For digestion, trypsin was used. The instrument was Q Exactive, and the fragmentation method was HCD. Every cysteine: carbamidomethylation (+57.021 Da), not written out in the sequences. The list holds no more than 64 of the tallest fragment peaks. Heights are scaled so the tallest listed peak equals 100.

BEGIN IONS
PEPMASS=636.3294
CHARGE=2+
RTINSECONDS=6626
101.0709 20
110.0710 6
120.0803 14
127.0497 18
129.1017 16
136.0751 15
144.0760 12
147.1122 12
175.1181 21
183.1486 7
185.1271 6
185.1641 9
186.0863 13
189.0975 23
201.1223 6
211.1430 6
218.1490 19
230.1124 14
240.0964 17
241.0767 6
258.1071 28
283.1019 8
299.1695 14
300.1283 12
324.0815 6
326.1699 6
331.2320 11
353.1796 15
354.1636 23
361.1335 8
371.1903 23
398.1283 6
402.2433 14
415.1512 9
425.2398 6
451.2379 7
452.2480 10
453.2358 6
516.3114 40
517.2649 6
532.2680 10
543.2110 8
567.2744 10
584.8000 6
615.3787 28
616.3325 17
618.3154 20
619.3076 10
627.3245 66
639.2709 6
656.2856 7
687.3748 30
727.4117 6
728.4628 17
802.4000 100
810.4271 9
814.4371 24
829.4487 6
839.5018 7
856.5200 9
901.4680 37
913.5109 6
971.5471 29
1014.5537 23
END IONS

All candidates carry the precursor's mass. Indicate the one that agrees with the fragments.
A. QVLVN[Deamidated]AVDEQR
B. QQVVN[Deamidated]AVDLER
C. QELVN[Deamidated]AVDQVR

C = QELVN[Deamidated]AVDQVR.

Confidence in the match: 0.99
Explained peaks:
- a1, 101.0709
- y1, 175.1181
- a2, 230.1124
- b2-H2O, 240.0964
- b2, 258.1071
- b3-H2O, 353.1796
- b3-NH3, 354.1636
- b3, 371.1903
- y3, 402.2433
- y8++, 451.2379
- b4-H2O, 452.2480
- b4-NH3, 453.2358
- y4, 517.2649
- b5-H2O, 567.2744
- y5, 616.3325
- precursor-H2O++, 627.3245
- y6, 687.3748
- y7, 802.4000
- y8, 901.4680
- y9, 1014.5537